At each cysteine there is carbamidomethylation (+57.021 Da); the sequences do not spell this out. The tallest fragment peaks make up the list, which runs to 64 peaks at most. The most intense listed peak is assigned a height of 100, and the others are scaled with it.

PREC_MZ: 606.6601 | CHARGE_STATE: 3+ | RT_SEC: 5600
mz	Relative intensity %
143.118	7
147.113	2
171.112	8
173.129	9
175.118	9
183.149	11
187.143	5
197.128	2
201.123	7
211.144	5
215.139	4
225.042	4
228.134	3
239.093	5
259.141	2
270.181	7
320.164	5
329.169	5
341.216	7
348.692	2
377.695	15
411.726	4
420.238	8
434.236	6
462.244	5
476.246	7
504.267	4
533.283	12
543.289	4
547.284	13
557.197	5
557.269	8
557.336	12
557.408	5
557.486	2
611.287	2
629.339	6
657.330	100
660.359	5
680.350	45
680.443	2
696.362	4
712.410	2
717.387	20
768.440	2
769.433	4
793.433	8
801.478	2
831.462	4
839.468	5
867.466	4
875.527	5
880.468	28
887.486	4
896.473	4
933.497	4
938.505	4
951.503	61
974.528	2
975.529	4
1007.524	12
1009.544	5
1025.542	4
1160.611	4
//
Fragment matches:
ion	m/z
int. SI-CO	173.129
y1	175.118
int. PI-CO	183.149
int. SI	201.123
int. PI	211.144
y2-NH3	259.141
b6-H2O^2	320.164
b6^2	329.169
b7^2	377.695
b8^2	434.236
y3	462.244
b10-H2O^2	504.267
y4	533.283
b5	543.289
y11-H2O^2	629.339
b6	657.330
y5	680.350
y6	793.433
a8	839.468
b8	867.466
y7	880.468
y8-H2O	933.497
b9	938.505
y8	951.503
b10-H2O	1007.524
b10	1025.542
Candidate peptides:
* RPTSTNPIASIFAWTR (prob. 0.99)
Modified residues: none; Molecular formula: C82H128N24O23; Error: +0.0 ppm; Matched intensity: 66%; From protein: Isocitrate dehydrogenase [NADP], mitochondrial (IDH2, P48735); Residues: 362-377; Taxon: Homo sapiens; Stretches of unproven order: R1-T5, W14-T15

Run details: Organism of origin: Homo sapiens. The study asks how much of the proteome change seen in cell-cycle-arrested human NB4 myeloid leukemia cells reflects arrest-specific stress rather than normal cell cycle regulation. Cells were arrested in G0/G1 by serum starvation, in S phase by hydroxyurea or in G2 by the CDK1 inhibitor RO-3306, in triplicate. Label-free proteomes were compared with each other and with an earlier elutriation dataset. Experimental condition: strain: NB4; material: cells; medium: RPMI-1640; method: label-free nanoLC-MS/MS, Q Exactive, Top10 HCD. Fragmentation used: HCD.